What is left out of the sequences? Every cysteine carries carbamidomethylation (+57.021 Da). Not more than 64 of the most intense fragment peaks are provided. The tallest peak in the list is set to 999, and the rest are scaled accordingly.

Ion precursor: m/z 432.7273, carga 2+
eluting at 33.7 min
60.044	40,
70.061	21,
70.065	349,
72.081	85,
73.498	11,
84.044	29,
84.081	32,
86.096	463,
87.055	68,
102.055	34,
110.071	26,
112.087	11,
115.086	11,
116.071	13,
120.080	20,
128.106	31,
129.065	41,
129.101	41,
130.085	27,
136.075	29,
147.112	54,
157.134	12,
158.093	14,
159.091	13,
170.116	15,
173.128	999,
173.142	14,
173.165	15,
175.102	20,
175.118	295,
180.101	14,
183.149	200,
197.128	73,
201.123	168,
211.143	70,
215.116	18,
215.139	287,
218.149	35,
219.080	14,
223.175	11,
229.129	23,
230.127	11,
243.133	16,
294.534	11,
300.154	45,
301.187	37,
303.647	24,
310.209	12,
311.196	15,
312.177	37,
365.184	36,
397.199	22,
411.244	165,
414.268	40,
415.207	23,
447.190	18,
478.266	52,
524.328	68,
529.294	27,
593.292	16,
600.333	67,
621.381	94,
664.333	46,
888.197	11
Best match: ISADM[+15.9949]LAK, 0.99
Modifications: oxidation on M5
Theoretical neutral mass: 863.4423 Da
Error: -2.6 ppm
Protein: Probable S-adenosylmethionine synthase 4 (sams-4, P50306)
Protein positions: 383-390
Organism: Caenorhabditis elegans
Observed mass: 863.440 Da
Order taken from the database: I1-S2, M5-L6
Peak identities:
immonium S	60.04
immonium K-NH3	84.08
immonium L/I	86.10
y1-H2O	129.10
y1-NH3	130.09
y1	147.11
a2	173.13
b2	201.12
y2	218.15
y4-CH4SO	414.27
ADM[+15.9949]L internal	447.19
y4	478.27
y5-CH4SO	529.29
y5	593.29
y6-CH4SO	600.33
y6	664.33

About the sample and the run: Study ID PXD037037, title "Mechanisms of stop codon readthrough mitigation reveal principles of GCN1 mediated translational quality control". Species listed for the study: Caenorhabditis elegans and Homo sapiens. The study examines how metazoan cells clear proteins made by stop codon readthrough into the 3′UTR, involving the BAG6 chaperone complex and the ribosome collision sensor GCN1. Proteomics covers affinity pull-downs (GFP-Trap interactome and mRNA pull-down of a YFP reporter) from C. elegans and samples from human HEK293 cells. Cleaved with trypsin. Data were collected with HCD fragmentation on Q Exactive HF.